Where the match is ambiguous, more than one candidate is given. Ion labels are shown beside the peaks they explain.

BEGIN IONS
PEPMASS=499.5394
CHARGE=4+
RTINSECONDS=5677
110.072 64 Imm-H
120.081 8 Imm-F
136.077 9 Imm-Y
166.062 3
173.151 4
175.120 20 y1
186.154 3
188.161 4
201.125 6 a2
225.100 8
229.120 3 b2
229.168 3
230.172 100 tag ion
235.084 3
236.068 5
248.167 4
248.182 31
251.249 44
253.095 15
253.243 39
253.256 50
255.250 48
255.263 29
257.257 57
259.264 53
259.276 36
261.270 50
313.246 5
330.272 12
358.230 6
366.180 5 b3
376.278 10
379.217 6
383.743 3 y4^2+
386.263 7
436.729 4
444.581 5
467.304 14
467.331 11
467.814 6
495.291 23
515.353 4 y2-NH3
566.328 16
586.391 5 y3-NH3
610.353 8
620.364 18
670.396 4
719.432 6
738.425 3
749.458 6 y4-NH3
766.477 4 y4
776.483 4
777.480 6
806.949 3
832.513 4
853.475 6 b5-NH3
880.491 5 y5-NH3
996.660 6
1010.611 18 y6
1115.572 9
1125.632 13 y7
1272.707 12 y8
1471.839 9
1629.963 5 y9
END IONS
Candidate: LDHK[TMT6plex]FDLMYAK[TMT6plex]R - 95%
Modifications: a TMT 6/10/11-plex tag on K4 and a TMT 6/10/11-plex tag on K11
Elemental formula: C86[13C]8H149N21[15N]2O22S
Theoretical neutral mass: 1994.1177 Da
Backbone bonds with an ion: 7 of 11
Observed mass: 1994.128 Da
Order not fixed by the main ion series: L1-D2, L7-M8, Y9-K11

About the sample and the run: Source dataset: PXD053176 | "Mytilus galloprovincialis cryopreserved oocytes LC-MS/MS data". Species: Mytilus galloprovincialis. Sample conditions: material: oocytes; multiplexed conditions: seawater control, DMSO 1.5 M, ethylene glycol 1.5 M, each cryoprotectant with flash freezing or monitored slow freezing; fraction: 8. For digestion, trypsin was used. The peptides were measured on LTQ Orbitrap Elite.